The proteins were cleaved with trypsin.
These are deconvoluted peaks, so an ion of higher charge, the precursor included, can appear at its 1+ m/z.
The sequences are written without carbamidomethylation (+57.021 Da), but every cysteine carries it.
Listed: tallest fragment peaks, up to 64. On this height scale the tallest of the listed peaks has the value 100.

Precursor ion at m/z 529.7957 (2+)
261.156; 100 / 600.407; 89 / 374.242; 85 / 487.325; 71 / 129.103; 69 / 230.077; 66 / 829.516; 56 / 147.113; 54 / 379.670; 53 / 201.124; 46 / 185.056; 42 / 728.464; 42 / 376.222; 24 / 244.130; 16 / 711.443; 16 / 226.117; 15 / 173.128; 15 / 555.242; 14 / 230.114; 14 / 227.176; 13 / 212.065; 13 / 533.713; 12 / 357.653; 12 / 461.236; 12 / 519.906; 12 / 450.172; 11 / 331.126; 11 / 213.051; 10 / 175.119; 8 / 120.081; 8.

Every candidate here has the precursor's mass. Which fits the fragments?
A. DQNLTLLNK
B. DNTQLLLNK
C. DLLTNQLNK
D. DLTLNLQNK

Result: B, DNTQLLLNK.

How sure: 99%
Interpreted peaks: 147.113 = y1 | 261.156 = y2 | 374.242 = y3 | 487.325 = y4 | 600.407 = y5 | 728.464 = y6 | 829.516 = y7 | 230.077 = b2 | 331.126 = b3 | 129.103 = y1-H2O | 244.130 = y2-NH3 | 711.443 = y6-NH3 | 212.065 = b2-H2O | 213.051 = b2-NH3 | 555.242 = b5-NH3 | 227.176 = int. LL | 230.114 = int. TQ